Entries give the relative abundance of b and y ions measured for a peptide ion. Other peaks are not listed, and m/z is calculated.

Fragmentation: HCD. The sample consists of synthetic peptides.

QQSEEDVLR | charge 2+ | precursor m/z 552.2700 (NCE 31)
> 175.119,22 = y1
> 257.124,8 = b2
> 288.203,18 = y2
> 387.271,26 = y3
> 424.211,1 = y7++
> 502.298,31 = y4
> 631.341,51 = y5
> 760.384,26 = y6
> 847.416,100 = y7
> 975.474,5 = y8

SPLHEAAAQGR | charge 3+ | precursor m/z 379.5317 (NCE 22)
> 175.119,4 = y1
> 180.603,8 = y3++
> 185.092,12 = b2
> 216.122,22 = y4++
> 218.121,2 = b4++
> 232.140,43 = y2
> 251.640,10 = y5++
> 282.642,17 = b5++
> 287.159,2 = y6++
> 318.161,36 = b6++
> 353.680,28 = b7++
> 360.199,96 = y3
> 389.198,11 = b8++
> 420.210,40 = y8++
> 431.236,100 = y4
> 435.235,10 = b4
> 453.227,2 = b9++
> 476.752,73 = y9++
> 481.738,5 = b10++
> 502.273,58 = y5
> 525.278,66 = y10++
> 564.278,10 = b5
> 573.310,19 = y6
> 635.315,25 = b6
> 702.353,17 = y7
> 706.352,30 = b7
> 777.389,7 = b8
> 839.412,2 = y8

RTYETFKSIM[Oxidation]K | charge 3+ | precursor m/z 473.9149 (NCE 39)
> 147.113,28 = y1
> 258.156,19 = b2
> 294.148,34 = y2
> 311.683,2 = y5++
> 385.217,2 = y6++
> 407.232,6 = y3
> 421.219,65 = b3
> 494.264,28 = y4
> 507.256,28 = b8++
> 550.262,100 = b4
> 563.798,2 = b9++
> 622.359,11 = y5
> 651.310,60 = b5
> 769.428,4 = y6
> 798.378,44 = b6
> 926.473,14 = b7
> 1013.505,4 = b8

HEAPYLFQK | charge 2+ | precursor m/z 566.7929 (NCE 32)
> 147.113,26 = y1
> 267.109,100 = b2
> 275.171,22 = y2
> 338.146,39 = b3
> 356.177,4 = b6++
> 398.224,3 = y6++
> 422.240,35 = y3
> 429.711,2 = b7++
> 435.199,3 = b4
> 535.324,15 = y4
> 598.262,38 = b5
> 698.387,5 = y5
> 711.346,67 = b6
> 795.440,45 = y6
> 858.414,33 = b7
> 866.477,58 = y7
> 986.473,8 = b8
> 995.520,27 = y8

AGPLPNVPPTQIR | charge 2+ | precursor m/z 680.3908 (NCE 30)
> 175.119,2 = y1
> 226.119,38 = b3
> 339.203,9 = b4
> 356.211,4 = y6++
> 436.255,2 = b5
> 511.293,23 = y9++
> 517.309,5 = y4
> 550.298,1 = b6
> 614.362,5 = y5
> 616.362,3 = y11++
> 644.872,1 = y12++
> 649.367,10 = b7
> 711.415,76 = y6
> 810.483,8 = y7
> 924.526,8 = y8
> 1021.579,100 = y9
> 1134.663,3 = y10

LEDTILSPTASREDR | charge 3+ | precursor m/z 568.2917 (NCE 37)
> 175.119,46 = y1
> 243.134,35 = b2
> 290.146,30 = y2
> 358.161,14 = b3
> 367.183,2 = y6++
> 419.188,3 = y3
> 459.209,10 = b4
> 466.233,42 = y8++
> 509.749,55 = y9++
> 566.291,100 = y10++
> 572.293,1 = b5
> 622.833,36 = y11++
> 673.357,67 = y12++
> 730.871,84 = y13++
> 795.392,27 = y14++
> 931.459,10 = y8
> 1018.491,6 = y9
> 1131.575,3 = y10